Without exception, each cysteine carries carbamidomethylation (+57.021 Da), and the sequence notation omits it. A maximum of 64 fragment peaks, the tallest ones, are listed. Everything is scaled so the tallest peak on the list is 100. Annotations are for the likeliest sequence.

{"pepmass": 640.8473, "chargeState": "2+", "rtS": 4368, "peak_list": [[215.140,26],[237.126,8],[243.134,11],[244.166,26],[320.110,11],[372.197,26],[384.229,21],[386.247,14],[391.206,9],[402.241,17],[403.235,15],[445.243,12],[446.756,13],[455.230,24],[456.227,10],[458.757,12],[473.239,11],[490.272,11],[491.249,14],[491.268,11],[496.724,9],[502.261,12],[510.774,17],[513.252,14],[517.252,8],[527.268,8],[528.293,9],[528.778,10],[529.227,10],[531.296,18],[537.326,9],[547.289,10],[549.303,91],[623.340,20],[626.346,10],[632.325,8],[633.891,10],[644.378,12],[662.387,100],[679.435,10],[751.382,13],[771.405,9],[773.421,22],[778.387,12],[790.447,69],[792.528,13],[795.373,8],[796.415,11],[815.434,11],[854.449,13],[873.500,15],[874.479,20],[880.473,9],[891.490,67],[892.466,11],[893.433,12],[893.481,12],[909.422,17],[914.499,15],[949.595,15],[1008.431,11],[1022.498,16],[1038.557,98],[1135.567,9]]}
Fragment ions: 244.166 [y2 +PK] | 402.241 [y4 +GT] | 549.303 [y5 +F] | 662.387 [y6 +I] | 790.447 [y7 +Q] | 891.490 [y8 +T] | 1038.557 [y9 +F] | 243.134 [b2 +EL] | 491.249 [b4 +FT] | 384.229 [y4-H2O] | 531.296 [y5-H2O] | 644.378 [y6-H2O] | 773.421 [y7-NH3] | 874.479 [y8-NH3] | 510.774 [y9-H2O++] | 372.197 [b3-H2O] | 473.239 [b4-H2O] | 215.140 [a2] | 632.325 [precursor-NH3++]
Putative peptide: ELFTQIFGTPK (prob. 99%)
Chemical formula: C61H93N13O17
Precursor error: -0.9 ppm
Share of listed intensity explained: 56%
Backbone bonds with an ion: 7 of 10
Observed mass: 1279.680 Da

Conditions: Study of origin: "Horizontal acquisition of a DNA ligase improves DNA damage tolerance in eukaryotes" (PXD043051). Organism of origin: Adineta vaga. Conditions of this sample: material: whole animal soluble protein extract. Proteins were subjected to digestion with trypsin. Instrument of acquisition: timsTOF Pro.